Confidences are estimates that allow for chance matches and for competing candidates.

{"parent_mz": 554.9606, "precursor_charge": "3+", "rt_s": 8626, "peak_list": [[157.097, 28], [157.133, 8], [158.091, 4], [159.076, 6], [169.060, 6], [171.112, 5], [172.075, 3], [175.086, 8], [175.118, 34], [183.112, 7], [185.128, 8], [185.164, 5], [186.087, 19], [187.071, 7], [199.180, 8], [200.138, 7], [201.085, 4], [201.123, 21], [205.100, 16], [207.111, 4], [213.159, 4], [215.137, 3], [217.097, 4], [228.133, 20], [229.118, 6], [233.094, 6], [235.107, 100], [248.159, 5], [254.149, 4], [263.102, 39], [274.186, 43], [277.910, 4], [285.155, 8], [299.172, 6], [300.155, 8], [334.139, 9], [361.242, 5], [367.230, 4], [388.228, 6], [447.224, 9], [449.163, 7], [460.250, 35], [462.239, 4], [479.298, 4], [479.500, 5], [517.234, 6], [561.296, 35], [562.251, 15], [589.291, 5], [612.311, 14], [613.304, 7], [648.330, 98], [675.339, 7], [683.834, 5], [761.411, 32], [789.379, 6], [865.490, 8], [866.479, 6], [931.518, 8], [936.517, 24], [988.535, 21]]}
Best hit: DFADLLGGLLSTGEVR
How sure: 99%
Modified residues: none
Precursor error: -1.5 ppm
Taxon: Ruegeria pomeroyi
Peaks accounted for: y1-NH3 158.091, TG internal 159.076, LG internal 171.112, y1 175.118, LS-H2O internal 183.112, AD internal 187.071, LS internal 201.123, LGG internal 228.133, DL internal 229.118, a2 235.107, b2 263.102, y2 274.186, ADL internal 300.155, b3 334.139, FADL internal 447.224, b4 449.163, y4 460.250, y5 561.296, b5 562.251, y6 648.330, b6 675.339, y7 761.411, b8 789.379, y9 931.518, y10 988.535

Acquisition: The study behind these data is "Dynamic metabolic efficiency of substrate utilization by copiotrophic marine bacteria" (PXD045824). Species listed for the study: Alteromonas macleodii and Ruegeria pomeroyi DSS-3. Recorded for this sample: strain: DSS-3; material: cells; medium: glucose + acetate. The digest was prepared with trypsin. The instrument was Orbitrap Fusion.